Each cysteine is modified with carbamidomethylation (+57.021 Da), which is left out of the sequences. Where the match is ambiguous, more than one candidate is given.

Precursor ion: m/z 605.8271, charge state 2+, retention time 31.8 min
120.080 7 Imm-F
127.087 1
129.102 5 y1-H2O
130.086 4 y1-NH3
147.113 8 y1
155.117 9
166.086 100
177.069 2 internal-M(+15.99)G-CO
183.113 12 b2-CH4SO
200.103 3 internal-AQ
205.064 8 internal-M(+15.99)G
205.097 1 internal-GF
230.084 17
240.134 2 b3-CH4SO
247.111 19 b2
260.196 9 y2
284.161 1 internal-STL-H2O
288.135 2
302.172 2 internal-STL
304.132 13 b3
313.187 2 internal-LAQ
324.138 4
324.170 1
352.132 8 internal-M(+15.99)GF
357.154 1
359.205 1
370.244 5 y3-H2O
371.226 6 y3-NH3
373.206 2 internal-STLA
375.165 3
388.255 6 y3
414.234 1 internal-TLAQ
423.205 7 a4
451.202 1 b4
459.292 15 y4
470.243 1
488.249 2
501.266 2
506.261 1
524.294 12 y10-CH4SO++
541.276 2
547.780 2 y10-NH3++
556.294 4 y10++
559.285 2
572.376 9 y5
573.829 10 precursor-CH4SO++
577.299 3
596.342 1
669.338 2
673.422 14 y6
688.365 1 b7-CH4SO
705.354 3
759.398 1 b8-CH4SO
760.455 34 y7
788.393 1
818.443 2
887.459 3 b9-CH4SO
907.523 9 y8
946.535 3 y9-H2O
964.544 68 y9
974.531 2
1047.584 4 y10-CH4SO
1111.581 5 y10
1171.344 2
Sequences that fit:
* VM(+15.99)GFSTLAQLK (confidence 0.99)
Precursor error: -2.6 ppm
Explained intensity: 66%
Backbone bonds with an ion: 10 of 10
Protein's organism: Homo sapiens
Measured neutral mass: 1209.640 Da

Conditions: The biological material was derived from Homo sapiens. Conditions of this sample: material: B cell receptor immunoglobulin (gel band); isotype: IgG. Cleavage enzyme: trypsin. These spectra were measured on Orbitrap Exploris 480.